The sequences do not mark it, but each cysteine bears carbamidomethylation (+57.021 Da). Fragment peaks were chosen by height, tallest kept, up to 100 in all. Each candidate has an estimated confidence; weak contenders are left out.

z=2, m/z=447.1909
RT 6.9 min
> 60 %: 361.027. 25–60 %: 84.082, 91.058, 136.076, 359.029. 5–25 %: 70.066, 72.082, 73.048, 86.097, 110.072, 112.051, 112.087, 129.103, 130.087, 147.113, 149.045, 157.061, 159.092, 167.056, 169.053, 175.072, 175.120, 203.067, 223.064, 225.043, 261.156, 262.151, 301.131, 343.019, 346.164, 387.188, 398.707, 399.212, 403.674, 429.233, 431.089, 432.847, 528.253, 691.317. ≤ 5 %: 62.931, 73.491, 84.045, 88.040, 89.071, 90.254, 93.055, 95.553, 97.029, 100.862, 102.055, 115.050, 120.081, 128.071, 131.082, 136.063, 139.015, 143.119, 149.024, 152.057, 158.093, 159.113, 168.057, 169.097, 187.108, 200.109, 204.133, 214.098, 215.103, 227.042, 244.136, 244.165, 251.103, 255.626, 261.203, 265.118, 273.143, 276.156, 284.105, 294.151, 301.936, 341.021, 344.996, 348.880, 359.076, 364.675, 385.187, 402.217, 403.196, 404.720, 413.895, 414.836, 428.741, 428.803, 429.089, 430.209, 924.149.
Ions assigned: y1 (175.12), y2 (262.15), y3 (399.21), y4 (528.25), y5 (691.32), y5++ (346.16), y6++ (403.67), b2 (203.07), y1-NH3 (158.09), y4-H2O++ (255.63), a2 (175.07), imm E-H2O (84.05), imm D (88.04), imm E (102.06), imm H (110.07), imm R-NH3 (112.09), imm Y (136.08)
Best match: SDYEHSR
Conf.: 99%
PTMs: none
Mass error: -0.3 ppm
Bonds covered: 6 of 6
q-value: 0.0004
From protein: Pre-mRNA-splicing factor CWC22 homolog (CWC22, Q9HCG8)
Position in protein: 51-57
Neutral mass: 892.367 Da

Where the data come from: In terms of species, the sample is from Homo sapiens. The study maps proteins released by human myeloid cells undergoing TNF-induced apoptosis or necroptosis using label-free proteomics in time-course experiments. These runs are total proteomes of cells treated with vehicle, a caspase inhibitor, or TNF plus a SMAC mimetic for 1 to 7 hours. The proteins had been digested by trypsin. Fragmentation type: HCD.